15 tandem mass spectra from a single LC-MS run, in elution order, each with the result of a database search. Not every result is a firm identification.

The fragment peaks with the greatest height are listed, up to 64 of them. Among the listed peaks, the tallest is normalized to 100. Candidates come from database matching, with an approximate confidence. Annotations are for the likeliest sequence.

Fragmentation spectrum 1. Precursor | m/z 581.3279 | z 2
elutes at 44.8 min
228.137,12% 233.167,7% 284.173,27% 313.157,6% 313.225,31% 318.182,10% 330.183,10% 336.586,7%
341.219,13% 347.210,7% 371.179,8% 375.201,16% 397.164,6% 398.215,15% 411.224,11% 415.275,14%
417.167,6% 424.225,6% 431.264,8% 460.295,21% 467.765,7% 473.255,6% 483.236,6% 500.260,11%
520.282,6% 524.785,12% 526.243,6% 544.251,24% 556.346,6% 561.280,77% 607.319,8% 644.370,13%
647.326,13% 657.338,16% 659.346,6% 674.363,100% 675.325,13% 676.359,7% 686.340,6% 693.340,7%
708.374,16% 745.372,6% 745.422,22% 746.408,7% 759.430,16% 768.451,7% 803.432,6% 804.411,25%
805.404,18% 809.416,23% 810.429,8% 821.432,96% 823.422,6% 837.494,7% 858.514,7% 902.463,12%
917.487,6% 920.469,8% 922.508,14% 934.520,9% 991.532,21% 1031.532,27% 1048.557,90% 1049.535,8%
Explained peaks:
* 284.173 = y2
* 398.215 = y3
* 561.280 = y4
* 674.363 = y5
* 821.432 = y6
* 411.224 = y6^2
* 934.520 = y7
* 467.765 = y7^2
* 991.532 = y8
* 1048.557 = y9
* 524.785 = y9^2
* 228.137 = b3
* 341.219 = b4
* 544.251 = y4-17
* 657.338 = y5-17
* 804.411 = y6-17
* 917.487 = y7-17
* 1031.532 = y9-17
* 313.225 = a4
* 318.182 = internal-GLF
* 375.201 = internal-GGLF
* 424.225 = internal-FIY
* 431.264 = internal-GLFI
Interpretation: IGGLFIYNHK
How sure: 99%
Other possibilities: none
Modifications: none; Error: +6.0 ppm; Matched intensity: 62%

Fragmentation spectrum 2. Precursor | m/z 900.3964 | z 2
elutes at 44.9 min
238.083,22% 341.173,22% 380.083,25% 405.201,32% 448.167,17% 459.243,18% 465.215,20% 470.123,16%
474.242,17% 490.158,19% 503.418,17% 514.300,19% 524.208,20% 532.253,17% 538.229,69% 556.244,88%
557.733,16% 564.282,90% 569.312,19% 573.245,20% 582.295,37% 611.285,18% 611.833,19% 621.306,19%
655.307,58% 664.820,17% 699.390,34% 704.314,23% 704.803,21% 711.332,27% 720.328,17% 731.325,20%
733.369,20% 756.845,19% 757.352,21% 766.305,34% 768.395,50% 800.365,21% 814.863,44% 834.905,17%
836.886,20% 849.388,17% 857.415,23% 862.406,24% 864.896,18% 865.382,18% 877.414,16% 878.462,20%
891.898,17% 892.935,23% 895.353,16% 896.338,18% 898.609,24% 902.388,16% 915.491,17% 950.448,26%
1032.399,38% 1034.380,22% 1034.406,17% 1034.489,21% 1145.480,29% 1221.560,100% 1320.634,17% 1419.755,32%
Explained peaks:
* 766.305 = y6
* 895.353 = y7
* 448.167 = y7^2
* 1032.399 = y8
* 1145.480 = y9
* 573.245 = y9^2
* 704.314 = y11^2
* 556.244 = b5
* 655.307 = b6
* 768.395 = b7
* 1034.489 = b9
* 538.229 = b5-18
* 891.898 = parent-17^2
* 490.158 = internal-EGEC[+71.0371]
Interpretation: SGFTYVLHEGEC[+71.0371]C[+71.0371]GR
How sure: 90%
Other possibilities: none
Modifications: propionamide on C12 and propionamide on C13; Error: +0.9 ppm; Matched intensity: 29%

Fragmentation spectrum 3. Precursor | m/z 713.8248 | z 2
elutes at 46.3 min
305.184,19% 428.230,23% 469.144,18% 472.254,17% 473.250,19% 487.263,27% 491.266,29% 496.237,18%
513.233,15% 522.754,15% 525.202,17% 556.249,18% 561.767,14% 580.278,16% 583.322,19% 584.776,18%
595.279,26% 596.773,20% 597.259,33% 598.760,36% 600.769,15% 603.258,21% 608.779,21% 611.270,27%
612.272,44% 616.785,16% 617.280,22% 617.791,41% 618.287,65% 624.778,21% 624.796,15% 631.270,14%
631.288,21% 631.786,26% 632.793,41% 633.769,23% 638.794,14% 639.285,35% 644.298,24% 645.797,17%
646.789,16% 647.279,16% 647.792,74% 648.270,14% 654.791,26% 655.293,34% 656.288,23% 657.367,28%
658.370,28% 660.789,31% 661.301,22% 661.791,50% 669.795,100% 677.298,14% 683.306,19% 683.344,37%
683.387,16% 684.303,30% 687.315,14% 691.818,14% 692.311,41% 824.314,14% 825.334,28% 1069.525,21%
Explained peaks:
* 305.184 = y3
* 491.266 = y4
* 1069.525 = y8
* 473.250 = y4-18
* 647.792 = y10-17^2
Interpretation: DNQC[+71.0371]QYIWGTK
How sure: 90%
Other possibilities: none
Modifications: propionamide on C4; Error: +0.2 ppm; Matched intensity: 10%

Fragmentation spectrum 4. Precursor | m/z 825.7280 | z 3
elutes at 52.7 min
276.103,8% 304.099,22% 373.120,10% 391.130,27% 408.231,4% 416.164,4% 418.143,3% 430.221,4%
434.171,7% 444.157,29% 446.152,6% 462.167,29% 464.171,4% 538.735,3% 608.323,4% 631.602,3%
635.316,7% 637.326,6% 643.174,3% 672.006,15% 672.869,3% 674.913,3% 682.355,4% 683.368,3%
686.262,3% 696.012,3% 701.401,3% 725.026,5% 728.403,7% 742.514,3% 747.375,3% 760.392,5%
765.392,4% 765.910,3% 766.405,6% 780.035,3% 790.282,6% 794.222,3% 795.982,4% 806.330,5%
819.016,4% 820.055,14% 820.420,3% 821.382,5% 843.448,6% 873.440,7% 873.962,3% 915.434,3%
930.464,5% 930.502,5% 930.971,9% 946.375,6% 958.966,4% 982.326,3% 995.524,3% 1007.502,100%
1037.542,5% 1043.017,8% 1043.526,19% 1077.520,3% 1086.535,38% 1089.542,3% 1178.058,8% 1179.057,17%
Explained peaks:
* 635.316 = y5
* 608.323 = y10^2
* 765.392 = y12^2
* 843.448 = y14^2
* 930.464 = y15^2
* 958.966 = y16^2
* 1007.502 = y17^2
* 1043.017 = y18^2
* 1086.535 = y19^2
* 304.099 = b2
* 391.130 = b3
* 462.167 = b4
* 790.282 = b7
* 946.375 = b9
* 1077.520 = y19-18^2
* 373.120 = b3-18
* 444.157 = b4-18
* 276.103 = a2
* 434.171 = a4
* 820.055 = parent-17^3
* 930.971 = y15^2+i
* 1043.526 = y18^2+i
Interpretation: C[+71.0371]ESAPGC[+71.0371]GVWQRPVIDNPNYK
How sure: 90%
Other possibilities: none
Modifications: propionamide on C1 and propionamide on C7; Error: +6.1 ppm; Matched intensity: 66%

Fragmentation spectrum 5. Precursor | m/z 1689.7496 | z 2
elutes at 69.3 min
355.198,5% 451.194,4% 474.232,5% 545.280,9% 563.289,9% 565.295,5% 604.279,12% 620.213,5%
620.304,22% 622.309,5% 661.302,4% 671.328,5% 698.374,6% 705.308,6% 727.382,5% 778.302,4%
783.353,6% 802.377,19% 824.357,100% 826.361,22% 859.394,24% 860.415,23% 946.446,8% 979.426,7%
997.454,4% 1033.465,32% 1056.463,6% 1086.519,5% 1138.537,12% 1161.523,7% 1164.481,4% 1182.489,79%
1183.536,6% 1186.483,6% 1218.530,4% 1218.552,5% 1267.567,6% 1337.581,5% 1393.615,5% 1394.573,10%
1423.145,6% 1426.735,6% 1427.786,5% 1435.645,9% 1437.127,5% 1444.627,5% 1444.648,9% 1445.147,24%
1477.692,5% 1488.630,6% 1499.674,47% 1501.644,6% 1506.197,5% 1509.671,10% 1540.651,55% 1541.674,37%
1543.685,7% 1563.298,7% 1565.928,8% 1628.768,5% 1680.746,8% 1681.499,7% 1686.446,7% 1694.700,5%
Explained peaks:
* 604.279 = y5
* 802.377 = y7
* 859.394 = y8
* 946.446 = y9
* 1033.465 = y10
* 1161.523 = y12
* 1218.552 = y13
* 1499.674 = y16
* 563.289 = b5
* 620.304 = b6
* 824.357 = b8
* 1182.489 = b12
* 1393.615 = b15
* 1540.651 = b16
* 1694.700 = b18
* 474.232 = b4-18
* 545.280 = b5-18
* 1164.481 = b12-18
* 1680.746 = parent-18^2
Interpretation: LYQSAGGM[+15.9949]PGGM[+15.9949]PGGFPGGGAPPSGGASSGPTIEEVD
How sure: 90%
Other possibilities: none
Modifications: oxidation on M8 and oxidation on M12; Error: +0.9 ppm; Matched intensity: 56%

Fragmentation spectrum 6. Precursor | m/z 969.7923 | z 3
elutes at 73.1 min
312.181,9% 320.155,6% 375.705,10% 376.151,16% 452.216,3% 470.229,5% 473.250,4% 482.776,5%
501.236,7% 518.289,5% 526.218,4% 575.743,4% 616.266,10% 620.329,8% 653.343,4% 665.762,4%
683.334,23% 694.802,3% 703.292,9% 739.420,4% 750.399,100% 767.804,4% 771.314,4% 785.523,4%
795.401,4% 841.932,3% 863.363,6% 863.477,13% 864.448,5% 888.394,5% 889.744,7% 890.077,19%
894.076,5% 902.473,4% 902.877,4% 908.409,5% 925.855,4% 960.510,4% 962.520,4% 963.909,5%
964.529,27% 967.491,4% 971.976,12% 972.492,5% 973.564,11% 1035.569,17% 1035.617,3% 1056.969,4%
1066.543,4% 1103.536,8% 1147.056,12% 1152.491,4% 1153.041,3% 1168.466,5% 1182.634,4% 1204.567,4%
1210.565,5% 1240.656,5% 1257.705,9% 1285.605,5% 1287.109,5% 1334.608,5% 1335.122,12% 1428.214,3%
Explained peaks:
* 750.399 = y6
* 375.705 = y6^2
* 863.477 = y7
* 964.529 = y8
* 482.776 = y8^2
* 1103.536 = y20^2
* 616.266 = b11^2
* 963.909 = b18-17^2
Interpretation: DELKSEPGSNC[+71.0371]DNSELPGTLHNSHKK
How sure: 60%
Other possibilities: something unlisted (confidence 40%)

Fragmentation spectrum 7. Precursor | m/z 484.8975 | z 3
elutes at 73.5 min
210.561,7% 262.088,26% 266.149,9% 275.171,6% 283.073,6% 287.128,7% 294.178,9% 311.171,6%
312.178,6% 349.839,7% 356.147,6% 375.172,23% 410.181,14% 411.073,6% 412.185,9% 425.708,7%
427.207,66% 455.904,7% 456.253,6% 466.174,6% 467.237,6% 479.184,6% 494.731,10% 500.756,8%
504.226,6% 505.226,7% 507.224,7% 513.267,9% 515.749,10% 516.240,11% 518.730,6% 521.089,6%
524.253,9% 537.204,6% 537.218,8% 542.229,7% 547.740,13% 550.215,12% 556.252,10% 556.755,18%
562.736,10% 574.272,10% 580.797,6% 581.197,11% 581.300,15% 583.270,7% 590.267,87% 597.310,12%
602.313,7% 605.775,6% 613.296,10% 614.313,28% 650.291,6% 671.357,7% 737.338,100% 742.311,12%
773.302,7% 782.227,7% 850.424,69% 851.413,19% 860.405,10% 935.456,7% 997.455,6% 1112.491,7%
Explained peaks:
* 427.207 = y3
* 590.267 = y4
* 737.338 = y5
* 850.424 = y6
* 425.708 = y6^2
* 997.455 = y7
* 556.252 = y8^2
* 456.253 = b4
* 410.181 = y3-17
* 287.128 = y4-17^2
* 524.253 = y8-64^2
* 547.740 = y8-17^2
* 262.088 = internal-NM[+15.9949]
* 375.172 = internal-INM[+15.9949]
Interpretation: DIINM[+15.9949]LFYHDR
How sure: 90%
Other possibilities: none
Modifications: oxidation on M5; Error: -11.0 ppm; Matched intensity: 50%

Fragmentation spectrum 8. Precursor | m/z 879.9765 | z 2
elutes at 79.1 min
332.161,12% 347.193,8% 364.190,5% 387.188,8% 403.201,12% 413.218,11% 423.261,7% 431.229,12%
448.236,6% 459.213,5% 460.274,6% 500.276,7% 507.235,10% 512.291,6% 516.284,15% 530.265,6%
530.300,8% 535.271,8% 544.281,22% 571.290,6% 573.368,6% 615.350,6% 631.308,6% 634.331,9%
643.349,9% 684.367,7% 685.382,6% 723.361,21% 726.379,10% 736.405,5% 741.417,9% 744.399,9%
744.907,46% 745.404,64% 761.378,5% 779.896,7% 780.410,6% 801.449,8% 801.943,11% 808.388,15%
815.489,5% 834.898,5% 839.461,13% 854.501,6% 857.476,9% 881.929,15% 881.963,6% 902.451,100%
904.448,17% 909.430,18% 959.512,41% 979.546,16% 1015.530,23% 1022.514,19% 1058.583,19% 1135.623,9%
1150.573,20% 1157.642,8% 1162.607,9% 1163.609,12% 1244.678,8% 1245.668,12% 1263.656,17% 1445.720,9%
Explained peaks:
* 507.235 = y4
* 902.451 = y8
* 1015.530 = y9
* 1162.607 = y10
* 1445.720 = y13
* 723.361 = y13^2
* 779.896 = y14^2
* 744.399 = b7
* 857.476 = b8
* 726.379 = b7-18
* 839.461 = b8-18
* 1135.623 = b11-18
* 1163.609 = y10+i
Interpretation: VTLPDAFLPAQVC[+71.0371]SAR
How sure: 90%
Other possibilities: none
Modifications: propionamide on C13; Error: +14.2 ppm; Matched intensity: 28%

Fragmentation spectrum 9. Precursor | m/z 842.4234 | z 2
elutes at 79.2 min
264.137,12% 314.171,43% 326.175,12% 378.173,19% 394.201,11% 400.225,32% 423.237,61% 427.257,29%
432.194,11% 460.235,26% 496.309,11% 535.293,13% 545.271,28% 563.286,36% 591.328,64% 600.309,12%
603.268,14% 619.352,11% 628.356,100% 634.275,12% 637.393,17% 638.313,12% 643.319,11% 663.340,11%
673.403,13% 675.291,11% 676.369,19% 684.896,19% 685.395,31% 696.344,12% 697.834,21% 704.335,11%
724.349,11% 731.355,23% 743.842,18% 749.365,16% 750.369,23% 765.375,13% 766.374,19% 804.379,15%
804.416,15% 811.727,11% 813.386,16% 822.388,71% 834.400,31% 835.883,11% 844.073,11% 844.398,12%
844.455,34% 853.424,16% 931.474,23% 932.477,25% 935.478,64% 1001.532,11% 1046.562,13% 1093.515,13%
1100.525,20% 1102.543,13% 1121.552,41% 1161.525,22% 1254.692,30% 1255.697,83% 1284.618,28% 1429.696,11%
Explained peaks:
* 423.237 = y4
* 591.328 = y6
* 765.375 = y7
* 822.388 = y8
* 935.478 = y9
* 1121.552 = y10
* 1284.618 = y11
* 400.225 = b4
* 563.286 = b5
* 749.365 = b6
* 1093.515 = b9
* 545.271 = b5-18
* 731.355 = b6-18
* 535.293 = a5
* 460.235 = internal-PAPGH
Interpretation: SIAQYWLGC[+71.0371]PAPGHL
How sure: 99%
Other possibilities: none
Modifications: propionamide on C9; Error: +5.0 ppm; Matched intensity: 35%

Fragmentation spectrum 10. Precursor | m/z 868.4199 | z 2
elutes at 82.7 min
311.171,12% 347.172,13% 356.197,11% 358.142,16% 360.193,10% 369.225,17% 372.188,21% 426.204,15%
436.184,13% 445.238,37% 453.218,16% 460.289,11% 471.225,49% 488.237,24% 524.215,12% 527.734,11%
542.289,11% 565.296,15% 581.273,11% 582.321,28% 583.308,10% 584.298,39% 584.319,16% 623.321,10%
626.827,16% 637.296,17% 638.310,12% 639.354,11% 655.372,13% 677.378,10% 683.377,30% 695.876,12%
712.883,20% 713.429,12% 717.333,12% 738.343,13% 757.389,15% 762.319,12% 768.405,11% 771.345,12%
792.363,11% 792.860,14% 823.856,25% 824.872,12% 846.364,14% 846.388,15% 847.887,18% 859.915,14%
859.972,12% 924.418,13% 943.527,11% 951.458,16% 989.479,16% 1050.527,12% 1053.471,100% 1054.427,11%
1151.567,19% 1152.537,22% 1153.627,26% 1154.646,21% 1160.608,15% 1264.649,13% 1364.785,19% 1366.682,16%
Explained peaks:
* 524.215 = y4
* 637.296 = y5
* 738.343 = y6
* 1053.471 = y8
* 1152.537 = y9
* 471.225 = b5
* 584.298 = b6
* 683.377 = b7
* 717.333 = y12-17^2
* 453.218 = b5-18
* 859.915 = parent-17^2
Interpretation: LDGGQLVWETLM[+15.9949]DSR
How sure: 90%
Other possibilities: none
Modifications: oxidation on M12; Error: +0.3 ppm; Matched intensity: 29%
Likely also present: SILGTLTVEQIYQDR [z=2] - y4 581.273, y7 951.458, y8 1050.527, y9 1151.567, y10 1264.649

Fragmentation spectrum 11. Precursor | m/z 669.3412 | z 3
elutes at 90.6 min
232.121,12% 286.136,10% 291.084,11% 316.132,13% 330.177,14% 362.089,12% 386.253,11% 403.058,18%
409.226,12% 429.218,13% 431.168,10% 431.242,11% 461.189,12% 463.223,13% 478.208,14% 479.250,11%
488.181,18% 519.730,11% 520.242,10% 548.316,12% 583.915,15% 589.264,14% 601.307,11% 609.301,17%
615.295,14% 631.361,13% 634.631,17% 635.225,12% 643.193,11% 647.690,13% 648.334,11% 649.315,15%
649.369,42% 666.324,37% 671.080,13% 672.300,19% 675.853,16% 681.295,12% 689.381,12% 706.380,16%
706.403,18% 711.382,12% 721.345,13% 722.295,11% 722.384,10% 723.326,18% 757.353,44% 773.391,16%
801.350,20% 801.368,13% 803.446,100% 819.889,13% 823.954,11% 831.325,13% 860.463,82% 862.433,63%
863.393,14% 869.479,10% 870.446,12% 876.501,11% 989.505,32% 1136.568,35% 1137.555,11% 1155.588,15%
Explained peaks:
* 548.316 = y4
* 649.369 = y5
* 706.380 = y6
* 803.446 = y7
* 860.463 = y8
* 989.505 = y9
* 1136.568 = y10
* 757.353 = b7
* 870.446 = b8
* 631.361 = y5-18
* 488.181 = internal-GDEW
Interpretation: VVAGDEWLFEGPGTYIPR
How sure: 90%
Other possibilities: none
Modifications: none; Error: +3.6 ppm; Matched intensity: 35%

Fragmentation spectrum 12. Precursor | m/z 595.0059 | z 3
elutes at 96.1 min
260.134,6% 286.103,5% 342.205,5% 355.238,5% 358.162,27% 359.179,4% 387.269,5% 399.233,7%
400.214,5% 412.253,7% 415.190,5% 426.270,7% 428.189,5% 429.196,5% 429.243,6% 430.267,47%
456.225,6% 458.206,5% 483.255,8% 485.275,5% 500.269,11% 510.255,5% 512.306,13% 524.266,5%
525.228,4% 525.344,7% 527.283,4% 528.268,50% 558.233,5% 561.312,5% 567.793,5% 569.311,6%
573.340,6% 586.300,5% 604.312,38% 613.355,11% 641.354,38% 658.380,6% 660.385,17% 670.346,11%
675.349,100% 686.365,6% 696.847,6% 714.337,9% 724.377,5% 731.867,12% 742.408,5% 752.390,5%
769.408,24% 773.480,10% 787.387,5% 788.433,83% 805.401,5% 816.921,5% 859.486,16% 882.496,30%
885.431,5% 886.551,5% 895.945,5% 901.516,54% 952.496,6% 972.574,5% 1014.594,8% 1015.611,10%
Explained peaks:
* 430.267 = y4
* 604.312 = y5
* 675.349 = y6
* 788.433 = y7
* 901.516 = y8
* 1014.594 = y9
* 358.162 = b3
* 528.268 = b5
* 641.354 = b6
* 769.408 = b7
* 882.496 = b8
* 412.253 = y4-18
* 586.300 = y5-18
* 510.255 = b5-18
* 752.390 = b7-17
* 500.269 = a5
* 613.355 = a6
* 426.270 = internal-ALQI
* 456.225 = internal-LAC[+71.0371]P
* 458.206 = internal-C[+71.0371]PVS
Interpretation: LEDVALQILLAC[+71.0371]PVSK
How sure: 99%
Other possibilities: none
Modifications: propionamide on C12; Error: -0.1 ppm; Matched intensity: 66%

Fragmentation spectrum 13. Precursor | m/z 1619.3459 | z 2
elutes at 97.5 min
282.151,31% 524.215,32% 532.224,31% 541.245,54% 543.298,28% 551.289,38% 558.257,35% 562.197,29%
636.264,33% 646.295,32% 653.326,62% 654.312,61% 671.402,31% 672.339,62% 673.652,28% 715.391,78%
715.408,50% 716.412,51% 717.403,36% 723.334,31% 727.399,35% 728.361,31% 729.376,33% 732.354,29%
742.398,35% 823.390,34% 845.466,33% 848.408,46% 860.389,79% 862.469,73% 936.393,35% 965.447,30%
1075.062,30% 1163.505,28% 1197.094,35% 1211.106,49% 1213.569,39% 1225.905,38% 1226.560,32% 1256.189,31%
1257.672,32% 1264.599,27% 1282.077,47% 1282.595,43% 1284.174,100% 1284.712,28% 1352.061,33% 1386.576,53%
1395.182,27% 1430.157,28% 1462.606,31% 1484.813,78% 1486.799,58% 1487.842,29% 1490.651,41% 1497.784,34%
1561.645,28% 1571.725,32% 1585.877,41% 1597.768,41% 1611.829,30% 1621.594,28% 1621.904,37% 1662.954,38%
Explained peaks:
* 715.391 = y7
* 862.469 = y8
* 1484.813 = y14
* 1284.174 = y26^2
* 1497.784 = y30^2
* 558.257 = b5
* 728.361 = b7
* 653.326 = b6-18
* 654.312 = b6-17
Interpretation: QDSNLIGPEGGVLSSTVVPQVQAVFPEGALTK
How sure: 60%
Other possibilities: something unlisted (confidence 40%)

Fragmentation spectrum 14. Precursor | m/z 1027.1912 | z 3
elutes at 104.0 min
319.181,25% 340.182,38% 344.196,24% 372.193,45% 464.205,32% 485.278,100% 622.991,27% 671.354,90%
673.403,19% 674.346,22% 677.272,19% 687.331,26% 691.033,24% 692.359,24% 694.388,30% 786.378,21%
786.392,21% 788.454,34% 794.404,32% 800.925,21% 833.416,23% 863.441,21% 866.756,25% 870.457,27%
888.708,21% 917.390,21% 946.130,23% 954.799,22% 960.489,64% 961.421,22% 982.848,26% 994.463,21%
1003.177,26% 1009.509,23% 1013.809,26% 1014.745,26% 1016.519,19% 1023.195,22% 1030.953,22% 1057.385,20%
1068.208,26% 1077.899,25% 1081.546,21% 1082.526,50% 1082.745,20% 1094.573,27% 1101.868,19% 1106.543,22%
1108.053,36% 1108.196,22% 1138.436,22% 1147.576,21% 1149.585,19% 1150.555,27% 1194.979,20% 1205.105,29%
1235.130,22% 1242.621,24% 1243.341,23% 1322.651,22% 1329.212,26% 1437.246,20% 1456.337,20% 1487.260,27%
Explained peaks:
* 692.359 = y7
* 1094.573 = y11
* 1322.651 = y13
* 1147.576 = y23^2
* 1205.105 = y24^2
* 372.193 = b3
* 485.278 = b4
* 671.354 = b5
* 786.378 = b6
* 674.346 = y7-18
* 1082.526 = b9-18
* 344.196 = a3
Interpretation: [-17.0265]-QIFLWDVNTLTALTASNNTVTTSSLSGNK
How sure: 90%
Other possibilities: none
Modifications: cyclisation to pyroglutamate on the N-terminus; Error: +0.3 ppm; Matched intensity: 27%

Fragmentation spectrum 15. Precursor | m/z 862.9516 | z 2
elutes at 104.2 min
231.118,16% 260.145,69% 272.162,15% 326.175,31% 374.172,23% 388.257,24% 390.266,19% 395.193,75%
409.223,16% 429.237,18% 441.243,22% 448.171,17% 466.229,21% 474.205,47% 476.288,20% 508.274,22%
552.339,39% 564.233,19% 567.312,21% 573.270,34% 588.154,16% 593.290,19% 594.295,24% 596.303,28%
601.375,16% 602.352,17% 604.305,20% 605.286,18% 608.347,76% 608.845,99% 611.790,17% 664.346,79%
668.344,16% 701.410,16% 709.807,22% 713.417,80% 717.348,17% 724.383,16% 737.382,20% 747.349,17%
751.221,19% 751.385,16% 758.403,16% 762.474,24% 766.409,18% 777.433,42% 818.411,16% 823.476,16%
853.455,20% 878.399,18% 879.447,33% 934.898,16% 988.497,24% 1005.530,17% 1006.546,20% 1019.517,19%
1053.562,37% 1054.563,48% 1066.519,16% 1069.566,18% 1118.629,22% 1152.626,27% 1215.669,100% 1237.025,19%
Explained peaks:
* 593.290 = y5
* 853.455 = y7
* 1053.562 = y9
* 1152.626 = y10
* 474.205 = b4
* 573.270 = b5
* 1019.517 = b9
* 260.145 = a2
* 1054.563 = y9+i
Interpretation: C[+71.0371]IADVVSLFITVMDK
How sure: 90%
Other possibilities: none
Modifications: propionamide on C1; Error: -0.1 ppm; Matched intensity: 18%

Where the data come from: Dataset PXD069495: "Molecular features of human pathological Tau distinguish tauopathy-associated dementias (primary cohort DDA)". Species: Homo sapiens. The sample: material: cerebral cortex; clinical group: chronic traumatic encephalopathy; extract: sarkosyl-insoluble fraction. Digestion: trypsin. Data acquired on timsTOF Pro.